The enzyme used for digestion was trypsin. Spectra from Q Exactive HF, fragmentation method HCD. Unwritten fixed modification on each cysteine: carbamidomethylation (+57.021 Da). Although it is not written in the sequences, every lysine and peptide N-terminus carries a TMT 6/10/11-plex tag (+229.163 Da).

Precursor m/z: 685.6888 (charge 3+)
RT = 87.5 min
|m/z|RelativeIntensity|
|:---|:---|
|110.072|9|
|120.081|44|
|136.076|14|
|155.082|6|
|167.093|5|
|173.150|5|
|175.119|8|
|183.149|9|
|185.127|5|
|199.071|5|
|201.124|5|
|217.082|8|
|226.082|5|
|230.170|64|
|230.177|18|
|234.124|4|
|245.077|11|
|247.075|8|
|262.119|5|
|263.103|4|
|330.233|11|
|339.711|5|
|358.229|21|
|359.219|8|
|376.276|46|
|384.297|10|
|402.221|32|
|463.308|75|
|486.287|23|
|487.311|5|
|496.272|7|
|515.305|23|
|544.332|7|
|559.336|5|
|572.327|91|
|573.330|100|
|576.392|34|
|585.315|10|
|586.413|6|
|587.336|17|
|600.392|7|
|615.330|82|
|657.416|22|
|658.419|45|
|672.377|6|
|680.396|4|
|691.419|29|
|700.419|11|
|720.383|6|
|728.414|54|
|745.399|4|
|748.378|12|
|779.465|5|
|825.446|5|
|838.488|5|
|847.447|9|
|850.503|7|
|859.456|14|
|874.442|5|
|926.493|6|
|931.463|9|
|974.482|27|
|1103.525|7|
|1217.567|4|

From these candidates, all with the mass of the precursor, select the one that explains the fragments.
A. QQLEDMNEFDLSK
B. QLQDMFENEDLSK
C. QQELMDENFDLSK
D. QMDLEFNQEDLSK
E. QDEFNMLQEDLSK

C, QQELMDENFDLSK. b and y ions that find a matching peak: 10 for A, 5 for B, 13 for C, 5 for D and 5 for E.

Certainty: 0.99
Annotated peaks: F immonium 120.081 | LS internal 201.124 | DE-CO internal 217.082 | cleaved tag 230.170 | NF-CO internal 234.124 | DE internal 245.077 | MD internal 247.075 | NF internal 262.119 | FD internal 263.103 | a1 330.233 | b1 358.229 | y1 376.276 | y2 463.308 | b2 486.287 | y3 576.392 | a3 587.336 | b3 615.330 | y4 691.419 | a4 700.419 | b4 728.414 | y5 838.488 | b5 859.456 | b6 974.482 | b7 1103.525 | b8 1217.567